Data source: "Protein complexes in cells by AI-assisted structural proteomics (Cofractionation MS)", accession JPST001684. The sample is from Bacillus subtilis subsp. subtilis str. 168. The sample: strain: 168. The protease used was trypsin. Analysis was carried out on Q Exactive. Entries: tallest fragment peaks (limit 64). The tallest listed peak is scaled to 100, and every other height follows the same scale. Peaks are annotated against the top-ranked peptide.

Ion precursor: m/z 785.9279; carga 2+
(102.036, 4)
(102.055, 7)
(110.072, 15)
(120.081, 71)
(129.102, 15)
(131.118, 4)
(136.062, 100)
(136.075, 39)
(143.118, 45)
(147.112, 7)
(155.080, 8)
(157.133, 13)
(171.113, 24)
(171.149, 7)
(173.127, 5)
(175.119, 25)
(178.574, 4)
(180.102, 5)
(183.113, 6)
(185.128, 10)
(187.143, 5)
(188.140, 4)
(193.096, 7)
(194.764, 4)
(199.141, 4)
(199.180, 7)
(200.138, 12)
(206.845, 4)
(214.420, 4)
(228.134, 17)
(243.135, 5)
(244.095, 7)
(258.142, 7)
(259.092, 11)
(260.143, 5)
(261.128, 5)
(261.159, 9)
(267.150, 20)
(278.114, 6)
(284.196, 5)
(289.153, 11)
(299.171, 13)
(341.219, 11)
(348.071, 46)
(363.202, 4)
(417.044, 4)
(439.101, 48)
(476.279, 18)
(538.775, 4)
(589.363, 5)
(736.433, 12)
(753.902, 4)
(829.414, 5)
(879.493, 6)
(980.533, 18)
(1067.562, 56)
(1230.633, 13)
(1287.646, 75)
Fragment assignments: 175.119 [y1 +R]; 476.279 [y4 +SLT]; 589.363 [y5 +L]; 736.433 [y6 +F]; 879.493 [y7 +E(+14.02)]; 980.533 [y8 +T]; 1067.562 [y9 +S]; 1230.633 [y10 +Y]; 1287.646 [y11 +G]; 171.113 [b2 +GL]; 284.196 [b3 +I]; 341.219 [b4 +G]; 143.118 [a2]; 261.159 [internal FL]; 120.081 [immonium F]; 136.075 [immonium Y]
Sequences that fit:
* GLIGYSTE(+14.02)FLSLTR (confidence 0.90)
Molecular formula: C72H115N17O22
Calculated monoisotopic mass: 1569.8403 Da
Precursor mass error: +0.6 ppm
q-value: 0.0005
Taxon: Bacillus subtilis